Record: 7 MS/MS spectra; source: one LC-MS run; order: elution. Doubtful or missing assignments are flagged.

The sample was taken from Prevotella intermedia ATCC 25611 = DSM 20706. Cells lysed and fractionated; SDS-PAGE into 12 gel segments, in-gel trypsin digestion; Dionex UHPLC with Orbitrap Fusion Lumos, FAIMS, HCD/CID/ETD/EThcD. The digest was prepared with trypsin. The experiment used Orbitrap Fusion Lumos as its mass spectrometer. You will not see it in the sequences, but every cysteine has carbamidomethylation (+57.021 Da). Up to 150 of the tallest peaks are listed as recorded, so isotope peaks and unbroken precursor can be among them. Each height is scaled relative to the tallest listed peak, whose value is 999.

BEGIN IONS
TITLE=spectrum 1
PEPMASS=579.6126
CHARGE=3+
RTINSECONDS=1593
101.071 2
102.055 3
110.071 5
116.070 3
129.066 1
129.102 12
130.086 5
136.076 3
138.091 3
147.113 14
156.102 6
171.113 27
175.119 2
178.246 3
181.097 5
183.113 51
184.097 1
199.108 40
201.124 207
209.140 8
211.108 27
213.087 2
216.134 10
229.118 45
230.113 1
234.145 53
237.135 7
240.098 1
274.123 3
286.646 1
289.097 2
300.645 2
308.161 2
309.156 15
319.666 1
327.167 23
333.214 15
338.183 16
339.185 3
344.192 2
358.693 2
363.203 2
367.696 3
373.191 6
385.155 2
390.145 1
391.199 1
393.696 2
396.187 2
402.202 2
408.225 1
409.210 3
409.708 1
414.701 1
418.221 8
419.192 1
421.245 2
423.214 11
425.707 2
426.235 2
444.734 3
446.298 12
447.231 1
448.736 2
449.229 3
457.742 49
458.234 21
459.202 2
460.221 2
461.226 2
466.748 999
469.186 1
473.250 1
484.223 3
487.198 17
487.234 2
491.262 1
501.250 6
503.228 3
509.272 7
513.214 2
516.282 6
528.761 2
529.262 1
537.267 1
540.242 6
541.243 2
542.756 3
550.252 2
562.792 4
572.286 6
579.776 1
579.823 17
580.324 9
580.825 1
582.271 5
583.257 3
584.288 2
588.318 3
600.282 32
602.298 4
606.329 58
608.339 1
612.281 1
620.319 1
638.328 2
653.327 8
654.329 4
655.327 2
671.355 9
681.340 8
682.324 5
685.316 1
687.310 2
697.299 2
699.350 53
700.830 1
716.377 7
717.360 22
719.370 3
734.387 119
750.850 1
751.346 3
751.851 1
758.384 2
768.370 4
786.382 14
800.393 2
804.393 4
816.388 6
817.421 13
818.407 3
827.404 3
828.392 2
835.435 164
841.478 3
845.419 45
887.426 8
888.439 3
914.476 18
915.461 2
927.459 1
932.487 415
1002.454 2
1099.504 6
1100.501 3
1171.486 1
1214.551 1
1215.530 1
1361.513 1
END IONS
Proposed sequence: HVTGKDPDAYLSDYR, tentative, 60%; IDEIEYEAPLTDGSGK, speculative, 20%; something else, speculative, 20%
Another sequence also explains some of the peaks.
Peak identities, taking the likeliest candidate: 110.071 [Imm-H], 136.076 [Imm-Y], 175.119 [y1], 209.140 [a2], 237.135 [b2], 319.666 [b6^2], 327.167 [y5^2], 338.183 [b3], 339.185 [b3+i], 425.707 [b8^2], 461.226 [b9^2], 540.242 [y4], 541.243 [y4+i], 542.756 [b10^2], 550.252 [y9^2], 620.319 [b6-H2O], 638.328 [b6], 653.327 [y5], 654.329 [y5+i], 655.327 [y5+2i], 717.360 [b7-H2O], 750.850 [y13^2], 800.393 [y14^2], 816.388 [y6], 887.426 [y7], 1002.454 [y8], 1099.504 [y9], 1100.501 [y9+i], 1214.551 [y10]

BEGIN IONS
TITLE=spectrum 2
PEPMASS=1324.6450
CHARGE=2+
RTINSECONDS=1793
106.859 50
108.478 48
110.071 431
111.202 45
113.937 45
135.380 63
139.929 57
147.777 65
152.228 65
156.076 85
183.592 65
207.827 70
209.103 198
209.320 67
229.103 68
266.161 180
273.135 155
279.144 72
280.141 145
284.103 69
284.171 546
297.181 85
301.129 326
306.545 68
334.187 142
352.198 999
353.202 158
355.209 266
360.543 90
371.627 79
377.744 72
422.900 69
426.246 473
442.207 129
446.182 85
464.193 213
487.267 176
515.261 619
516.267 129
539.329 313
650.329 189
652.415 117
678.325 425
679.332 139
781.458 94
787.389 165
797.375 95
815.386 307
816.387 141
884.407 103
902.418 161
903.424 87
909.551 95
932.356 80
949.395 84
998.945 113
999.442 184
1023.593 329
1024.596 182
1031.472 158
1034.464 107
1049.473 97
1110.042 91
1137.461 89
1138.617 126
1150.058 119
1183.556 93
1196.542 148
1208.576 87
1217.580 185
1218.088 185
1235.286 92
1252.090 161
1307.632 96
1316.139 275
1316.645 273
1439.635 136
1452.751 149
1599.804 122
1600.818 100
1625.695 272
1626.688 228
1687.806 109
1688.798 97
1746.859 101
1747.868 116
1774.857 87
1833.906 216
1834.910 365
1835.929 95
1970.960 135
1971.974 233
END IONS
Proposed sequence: TIHYYHSFFNEADNKEIIAAHK, tentative, 50%; TIHYYHSFFNEADNKELIAAHK, tentative, 50%
Mass alone cannot separate the I and L versions.
Peak identities, taking the likeliest candidate: 110.071 [Imm-H], 209.103 [int AH], 266.161 [y2-H2O], 273.135 [int HY-CO], 280.141 [int AAH], 284.171 [y2], 301.129 [int HY], 334.187 [b3-H2O], 352.198 [b3], 353.202 [b3+i], 355.209 [y3], 426.246 [y4], 464.193 [int HYY], 487.267 [a4], 515.261 [b4], 516.267 [b4+i], 539.329 [y5], 650.329 [a5], 652.415 [y6], 678.325 [b5], 679.332 [b5+i], 781.458 [y7], 787.389 [a6], 797.375 [b6-H2O], 815.386 [b6], 816.387 [b6+i], 884.407 [b7-H2O], 902.418 [b7], 903.424 [b7+i], 909.551 [y8], 998.945 [b16^2], 999.442 [b16^2+i], 1023.593 [y9], 1024.596 [y9+i], 1031.472 [b8-H2O], 1049.473 [b8], 1138.617 [y10], 1196.542 [b9], 1208.576 [y20-H2O^2], 1217.580 [y20^2], 1218.088 [y20^2+i], 1316.139 [parent-NH3^2], 1316.645 [parent-NH3^2+i], 1439.635 [b11], 1452.751 [y13], 1599.804 [y14], 1600.818 [y14+i], 1625.695 [b13], 1626.688 [b13+i], 1746.859 [y15], 1747.868 [y15+i], 1833.906 [y16], 1834.910 [y16+i], 1835.929 [y16+2i], 1970.960 [y17], 1971.974 [y17+i]

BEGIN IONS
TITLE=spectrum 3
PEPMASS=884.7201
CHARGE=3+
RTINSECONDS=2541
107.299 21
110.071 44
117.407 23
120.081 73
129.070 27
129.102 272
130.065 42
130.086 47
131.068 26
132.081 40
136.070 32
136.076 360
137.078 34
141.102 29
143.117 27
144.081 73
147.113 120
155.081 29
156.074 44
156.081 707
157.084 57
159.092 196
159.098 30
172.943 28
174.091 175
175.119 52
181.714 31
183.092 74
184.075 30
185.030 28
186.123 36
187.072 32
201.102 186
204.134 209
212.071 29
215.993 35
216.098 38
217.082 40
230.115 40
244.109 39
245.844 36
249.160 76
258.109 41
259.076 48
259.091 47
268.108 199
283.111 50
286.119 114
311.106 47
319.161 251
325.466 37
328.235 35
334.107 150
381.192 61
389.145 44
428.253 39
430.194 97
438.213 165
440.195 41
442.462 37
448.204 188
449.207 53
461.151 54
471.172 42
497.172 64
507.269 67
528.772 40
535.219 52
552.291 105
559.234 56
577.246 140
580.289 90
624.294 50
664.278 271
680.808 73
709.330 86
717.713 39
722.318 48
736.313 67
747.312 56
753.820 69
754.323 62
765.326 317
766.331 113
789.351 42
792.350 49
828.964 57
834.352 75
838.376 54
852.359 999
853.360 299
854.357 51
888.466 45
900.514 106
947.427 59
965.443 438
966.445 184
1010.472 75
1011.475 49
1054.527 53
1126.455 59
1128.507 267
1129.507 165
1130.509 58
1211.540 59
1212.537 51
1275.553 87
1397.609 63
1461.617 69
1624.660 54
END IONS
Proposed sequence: WDLGWKEEYGEMYLSTSEEDGK, good, 90%
Peak identities: 129.102 [y1-H2O], 130.086 [y1-NH3], 136.076 [Imm-Y], 137.078 [Imm-Y+i], 147.113 [y1], 159.092 [Imm-W], 186.123 [y2-H2O], 187.072 [int GE], 204.134 [y2], 217.082 [int SE], 244.109 [int GW], 259.091 [int EE], 319.161 [y3], 430.194 [y4-H2O], 448.204 [y4], 449.207 [y4+i], 461.151 [int SEED], 559.234 [y5-H2O], 577.246 [y5], 664.278 [y6], 747.312 [y7-H2O], 753.820 [b12-H2O^2], 754.323 [b12-H2O^2+i], 765.326 [y7], 766.331 [y7+i], 834.352 [y8-H2O], 852.359 [y8], 853.360 [y8+i], 854.357 [y8+2i], 947.427 [y9-H2O], 965.443 [y9], 966.445 [y9+i], 1128.507 [y10], 1129.507 [y10+i], 1130.509 [y10+2i]

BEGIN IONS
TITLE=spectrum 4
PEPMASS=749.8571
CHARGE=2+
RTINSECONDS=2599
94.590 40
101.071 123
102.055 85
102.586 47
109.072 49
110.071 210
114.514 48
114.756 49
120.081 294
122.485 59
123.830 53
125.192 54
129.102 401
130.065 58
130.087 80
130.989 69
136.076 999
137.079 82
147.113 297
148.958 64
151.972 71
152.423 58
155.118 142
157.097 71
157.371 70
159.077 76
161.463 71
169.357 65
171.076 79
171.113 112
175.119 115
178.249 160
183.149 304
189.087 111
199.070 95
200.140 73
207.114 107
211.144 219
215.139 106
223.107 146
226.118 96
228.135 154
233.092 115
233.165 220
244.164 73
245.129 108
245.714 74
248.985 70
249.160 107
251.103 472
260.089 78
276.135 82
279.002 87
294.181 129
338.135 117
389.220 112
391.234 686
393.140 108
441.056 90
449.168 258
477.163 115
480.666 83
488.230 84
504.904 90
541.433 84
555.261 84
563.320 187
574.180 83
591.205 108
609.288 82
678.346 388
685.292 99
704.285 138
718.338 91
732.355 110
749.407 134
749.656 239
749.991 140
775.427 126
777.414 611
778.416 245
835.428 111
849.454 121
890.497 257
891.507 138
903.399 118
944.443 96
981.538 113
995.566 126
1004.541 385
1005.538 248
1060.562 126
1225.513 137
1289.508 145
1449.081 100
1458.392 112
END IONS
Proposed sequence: ESDYNIVDATPFK, firm, 99%
Peak identities: 102.055 [a1], 120.081 [Imm-F], 129.102 [y1-H2O], 130.087 [y1-NH3], 136.076 [Imm-Y], 137.079 [Imm-Y+i], 147.113 [y1], 189.087 [a2], 199.070 [b2-H2O], 294.181 [y2], 391.234 [y3], 393.140 [int DYN], 477.163 [b4-H2O], 563.320 [y5], 591.205 [b5-H2O], 678.346 [y6], 704.285 [b6-H2O], 777.414 [y7], 778.416 [y7+i], 890.497 [y8], 891.507 [y8+i], 1004.541 [y9], 1005.538 [y9+i]

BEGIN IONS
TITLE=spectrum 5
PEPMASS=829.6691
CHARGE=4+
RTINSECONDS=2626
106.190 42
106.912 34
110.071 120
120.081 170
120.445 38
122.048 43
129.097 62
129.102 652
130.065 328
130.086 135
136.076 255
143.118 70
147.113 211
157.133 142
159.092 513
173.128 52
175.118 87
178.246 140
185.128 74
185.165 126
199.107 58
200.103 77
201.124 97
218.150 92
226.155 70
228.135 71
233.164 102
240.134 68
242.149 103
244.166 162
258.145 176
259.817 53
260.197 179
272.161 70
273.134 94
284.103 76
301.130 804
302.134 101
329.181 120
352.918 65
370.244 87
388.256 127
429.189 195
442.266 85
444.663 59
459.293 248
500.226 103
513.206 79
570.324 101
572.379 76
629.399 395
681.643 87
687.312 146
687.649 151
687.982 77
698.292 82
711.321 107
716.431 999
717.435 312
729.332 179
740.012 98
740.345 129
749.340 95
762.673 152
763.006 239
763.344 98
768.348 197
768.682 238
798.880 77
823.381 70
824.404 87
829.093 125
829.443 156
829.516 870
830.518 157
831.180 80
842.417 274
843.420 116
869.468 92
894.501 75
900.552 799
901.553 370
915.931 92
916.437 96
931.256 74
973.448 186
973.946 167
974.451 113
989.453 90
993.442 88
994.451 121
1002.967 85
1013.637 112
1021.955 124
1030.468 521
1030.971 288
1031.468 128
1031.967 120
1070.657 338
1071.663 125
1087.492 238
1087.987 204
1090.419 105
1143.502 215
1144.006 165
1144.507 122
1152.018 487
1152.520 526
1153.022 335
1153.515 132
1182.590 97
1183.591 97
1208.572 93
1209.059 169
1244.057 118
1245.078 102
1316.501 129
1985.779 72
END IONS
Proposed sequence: YHQATQIKPDYHEAYNNWGVALSGLAQLK, firm, 99%
Peak identities: 110.071 [Imm-H], 129.102 [y1-H2O], 130.086 [y1-NH3], 136.076 [Imm-Y], 147.113 [y1], 157.133 [int AL-CO], 159.092 [Imm-W], 173.128 [int LS-CO], 185.128 [int AL], 200.103 [int QA], 201.124 [int LS], 226.155 [int KP], 228.135 [int GVA], 240.134 [int LSG-H2O], 242.149 [int QI], 258.145 [int LSG], 260.197 [y2], 272.161 [int ALS], 273.134 [a2], 301.130 [b2], 302.134 [b2+i], 329.181 [int ALSG], 370.244 [y3-H2O], 388.256 [y3], 429.189 [b3], 442.266 [y4-NH3], 459.293 [y4], 500.226 [b4], 513.206 [int PDYH], 572.379 [y5], 629.399 [y6], 711.321 [b6-H2O], 716.431 [y7], 717.435 [y7+i], 729.332 [b6], 824.404 [b7-H2O], 842.417 [b7], 843.420 [b7+i], 900.552 [y9], 901.553 [y9+i], 1182.590 [b10], 1183.591 [b10+i]

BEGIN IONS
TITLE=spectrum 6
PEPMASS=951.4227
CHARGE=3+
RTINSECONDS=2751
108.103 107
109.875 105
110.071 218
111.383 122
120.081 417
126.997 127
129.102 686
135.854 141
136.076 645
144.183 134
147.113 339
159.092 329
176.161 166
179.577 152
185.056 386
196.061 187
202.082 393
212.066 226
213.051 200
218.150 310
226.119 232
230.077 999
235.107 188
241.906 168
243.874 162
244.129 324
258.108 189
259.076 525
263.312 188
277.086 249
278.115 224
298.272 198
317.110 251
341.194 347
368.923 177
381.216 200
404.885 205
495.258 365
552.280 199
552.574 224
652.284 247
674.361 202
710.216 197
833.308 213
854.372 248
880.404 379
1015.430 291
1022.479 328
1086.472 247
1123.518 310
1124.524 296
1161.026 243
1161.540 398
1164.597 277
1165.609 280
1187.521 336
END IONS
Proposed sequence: DNSNEWNYALDKELTAAM[Oxidation]M[Oxidation]QNYAK, good, 90%
Peak identities: 129.102 [y1-H2O], 136.076 [Imm-Y], 147.113 [y1], 159.092 [Imm-W], 202.082 [a2], 212.066 [b2-H2O], 213.051 [b2-NH3], 218.150 [y2], 226.119 [int TAA-H2O], 230.077 [b2], 244.129 [int TAA], 317.110 [b3], 381.216 [y3], 495.258 [y4]

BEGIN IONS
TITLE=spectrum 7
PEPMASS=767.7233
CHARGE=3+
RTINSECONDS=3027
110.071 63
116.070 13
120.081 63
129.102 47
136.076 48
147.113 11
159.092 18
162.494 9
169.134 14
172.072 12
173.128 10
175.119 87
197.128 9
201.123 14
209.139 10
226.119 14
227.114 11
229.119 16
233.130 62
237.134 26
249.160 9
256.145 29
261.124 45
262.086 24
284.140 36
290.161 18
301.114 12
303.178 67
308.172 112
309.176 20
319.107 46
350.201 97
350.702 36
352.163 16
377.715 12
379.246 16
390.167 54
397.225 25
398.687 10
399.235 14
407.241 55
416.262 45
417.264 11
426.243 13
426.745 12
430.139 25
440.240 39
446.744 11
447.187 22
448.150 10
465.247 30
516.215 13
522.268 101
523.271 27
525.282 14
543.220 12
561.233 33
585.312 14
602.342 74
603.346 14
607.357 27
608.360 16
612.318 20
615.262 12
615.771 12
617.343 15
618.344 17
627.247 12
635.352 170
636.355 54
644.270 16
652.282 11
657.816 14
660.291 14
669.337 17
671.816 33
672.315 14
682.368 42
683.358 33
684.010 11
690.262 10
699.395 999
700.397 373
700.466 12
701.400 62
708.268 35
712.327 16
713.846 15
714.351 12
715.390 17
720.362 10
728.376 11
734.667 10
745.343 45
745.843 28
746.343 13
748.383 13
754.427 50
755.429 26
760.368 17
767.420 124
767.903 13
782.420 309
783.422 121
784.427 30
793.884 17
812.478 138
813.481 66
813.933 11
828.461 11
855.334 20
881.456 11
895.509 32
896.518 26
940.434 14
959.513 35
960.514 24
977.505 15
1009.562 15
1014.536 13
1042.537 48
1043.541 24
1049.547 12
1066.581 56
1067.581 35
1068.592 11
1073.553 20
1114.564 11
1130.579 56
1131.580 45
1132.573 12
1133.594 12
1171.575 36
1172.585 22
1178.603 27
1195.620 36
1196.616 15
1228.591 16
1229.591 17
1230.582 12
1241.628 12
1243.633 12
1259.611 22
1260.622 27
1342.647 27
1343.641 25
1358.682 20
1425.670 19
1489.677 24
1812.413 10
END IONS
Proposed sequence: GLHVDIFPYEGNM[Oxidation]IPWLQR, firm, 99%
Peak identities: 110.071 [Imm-H], 120.081 [Imm-F], 136.076 [Imm-Y], 159.092 [Imm-W], 172.072 [int GN], 175.119 [y1], 201.123 [int DI-CO], 209.139 [int HV-CO], 229.119 [int DI], 233.130 [int PY-CO], 237.134 [int HV], 256.145 [int PW-CO], 261.124 [int PY], 262.086 [int NM[Oxidation]], 284.140 [int PW], 290.161 [b3-H2O], 301.114 [int EGN], 303.178 [y2], 308.172 [b3], 309.176 [b3+i], 319.107 [int GNM[Oxidation]], 350.201 [y5^2], 350.702 [y5^2+i], 352.163 [int HVD], 379.246 [a4], 390.167 [int PYE], 397.225 [int IPW], 399.235 [y3-NH3], 407.241 [b4], 416.262 [y3], 417.264 [y3+i], 440.240 [b8^2], 447.187 [int PYEG], 448.150 [int EGNM[Oxidation]], 465.247 [int LHVD], 522.268 [b5], 523.271 [b5+i], 525.282 [int PWLQ], 561.233 [int PYEGN], 585.312 [y4-NH3], 602.342 [y4], 603.346 [y4+i], 607.357 [a6], 608.360 [a6+i], 617.343 [b6-H2O], 635.352 [b6], 636.355 [b6+i], 682.368 [y5-NH3], 699.395 [y5], 700.397 [y5+i], 701.400 [y5+2i], 708.268 [int PYEGNM[Oxidation]], 728.376 [y12-CH4SO^2], 745.343 [b13^2], 745.843 [b13^2+i], 746.343 [b13^2+2i], 754.427 [a7], 755.429 [a7+i], 760.368 [y12^2], 782.420 [b7], 783.422 [b7+i], 784.427 [b7+2i], 812.478 [y6], 813.481 [y6+i], 959.513 [y7], 960.514 [y7+i], 1009.562 [y8-CH4SO], 1014.536 [a9], 1042.537 [b9], 1043.541 [b9+i], 1066.581 [y9-CH4SO], 1067.581 [y9-CH4SO+i], 1068.592 [y9-CH4SO+2i], 1073.553 [y8], 1130.579 [y9], 1131.580 [y9+i], 1171.575 [b10], 1172.585 [b10+i], 1195.620 [y10-CH4SO], 1196.616 [y10-CH4SO+i], 1228.591 [b11], 1229.591 [b11+i], 1259.611 [y10], 1260.622 [y10+i], 1342.647 [b12], 1343.641 [b12+i], 1358.682 [y11-CH4SO], 1489.677 [b13]